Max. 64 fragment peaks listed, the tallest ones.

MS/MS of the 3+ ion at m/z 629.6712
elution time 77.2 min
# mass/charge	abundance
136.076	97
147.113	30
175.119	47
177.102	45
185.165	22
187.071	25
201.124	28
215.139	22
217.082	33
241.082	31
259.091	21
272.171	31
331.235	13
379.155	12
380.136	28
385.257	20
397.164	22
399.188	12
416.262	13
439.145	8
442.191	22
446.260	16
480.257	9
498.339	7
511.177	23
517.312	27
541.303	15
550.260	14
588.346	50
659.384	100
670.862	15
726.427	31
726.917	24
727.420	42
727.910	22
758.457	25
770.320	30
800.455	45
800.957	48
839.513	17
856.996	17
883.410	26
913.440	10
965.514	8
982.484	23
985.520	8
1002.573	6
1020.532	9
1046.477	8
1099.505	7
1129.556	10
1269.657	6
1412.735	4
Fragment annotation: y1 (175.119), y3 (416.262), y4 (517.312), y5 (588.346), y6 (659.384), y7 (758.457), b5 (541.303), b10 (982.484), b11 (1129.556), a2 (185.165), EQPS internal (442.191)
Possible peptides:
  VLAEQPSAADFVAATLQR (99%)
Mods: none; Elemental formula: C83H135N23O27; Calculated mass: 1885.9898 Da; From protein: Rho GTPase-activating protein 32 (Arhgap32, Q811P8); Taxon: Mus musculus; Measured neutral mass: 1885.992 Da; Residues the ladder does not order: V1-Q5, P6-D10, L16-Q17

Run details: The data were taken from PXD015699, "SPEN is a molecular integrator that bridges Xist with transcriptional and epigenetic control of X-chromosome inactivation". The sample was sourced from Mus musculus. The digesting enzyme was trypsin. Mass spectrometer: Q Exactive HF-X. Fragmentation method: HCD.